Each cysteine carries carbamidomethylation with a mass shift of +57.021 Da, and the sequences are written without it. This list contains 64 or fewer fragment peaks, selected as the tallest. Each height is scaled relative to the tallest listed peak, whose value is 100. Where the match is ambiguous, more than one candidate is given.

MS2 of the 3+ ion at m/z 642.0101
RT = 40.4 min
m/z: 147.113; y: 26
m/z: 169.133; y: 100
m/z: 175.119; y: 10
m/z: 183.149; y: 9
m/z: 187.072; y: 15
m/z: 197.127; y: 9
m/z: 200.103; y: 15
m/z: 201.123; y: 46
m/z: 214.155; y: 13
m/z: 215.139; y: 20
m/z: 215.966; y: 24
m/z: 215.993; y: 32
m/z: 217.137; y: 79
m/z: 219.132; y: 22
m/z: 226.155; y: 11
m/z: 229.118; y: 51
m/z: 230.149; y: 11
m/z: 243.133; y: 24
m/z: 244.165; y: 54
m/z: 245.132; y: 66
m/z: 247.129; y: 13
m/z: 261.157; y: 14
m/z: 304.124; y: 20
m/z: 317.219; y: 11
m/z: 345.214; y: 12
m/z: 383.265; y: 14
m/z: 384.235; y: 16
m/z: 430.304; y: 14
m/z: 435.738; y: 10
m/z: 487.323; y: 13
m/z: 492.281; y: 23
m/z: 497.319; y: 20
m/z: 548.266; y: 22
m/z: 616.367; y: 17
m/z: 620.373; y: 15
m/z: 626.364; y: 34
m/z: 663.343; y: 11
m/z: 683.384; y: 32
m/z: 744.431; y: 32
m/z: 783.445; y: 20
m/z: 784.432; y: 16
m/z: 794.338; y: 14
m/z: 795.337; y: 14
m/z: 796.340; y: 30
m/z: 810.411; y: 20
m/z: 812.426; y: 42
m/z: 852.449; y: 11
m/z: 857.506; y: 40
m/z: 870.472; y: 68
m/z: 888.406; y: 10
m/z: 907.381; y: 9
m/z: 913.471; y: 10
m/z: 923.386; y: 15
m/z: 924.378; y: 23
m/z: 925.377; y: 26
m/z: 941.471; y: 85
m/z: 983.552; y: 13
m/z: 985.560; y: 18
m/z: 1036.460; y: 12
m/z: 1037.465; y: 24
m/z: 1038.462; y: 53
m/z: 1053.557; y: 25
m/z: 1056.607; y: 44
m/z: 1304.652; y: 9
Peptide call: RQVLEGEEISYKFTPK, 99%
Modifications: none
Monoisotopic mass: 1923.0102 Da
Share of listed intensity explained: 32%
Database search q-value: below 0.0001
Source protein: Lamin-B2 (LMNB2, F1MJI7)
Protein's organism: Bos taurus
Neutral mass: 1923.008 Da
Order taken from the database: R1-V3
What each peak is:
  147.11 y1
  226.16 y2-H2O
  244.17 y2
  345.21 y3
  384.24 b3
  435.74 y7²⁺
  492.28 y4
  497.32 b4
  620.37 y5
  626.36 b5
  683.38 b6
  783.45 y6
  784.43 a7
  812.43 b7
  852.45 y7-H2O
  870.47 y7
  913.47 a8
  941.47 b8
  983.55 y8
  1304.65 b11
Probable second peptide in the scan: VEAQLQELQVK (2+, m/z 642.86): b2 229.12, y4 487.32, y5 616.37, y7 857.51, y9 1056.61

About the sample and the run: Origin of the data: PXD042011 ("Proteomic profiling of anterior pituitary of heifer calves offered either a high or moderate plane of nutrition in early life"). Taxon: Bos taurus. The sample: material: anterior pituitary; time: 21 weeks of age. Protein cleavage by trypsin. Spectra from Q Exactive HF, fragmentation method HCD.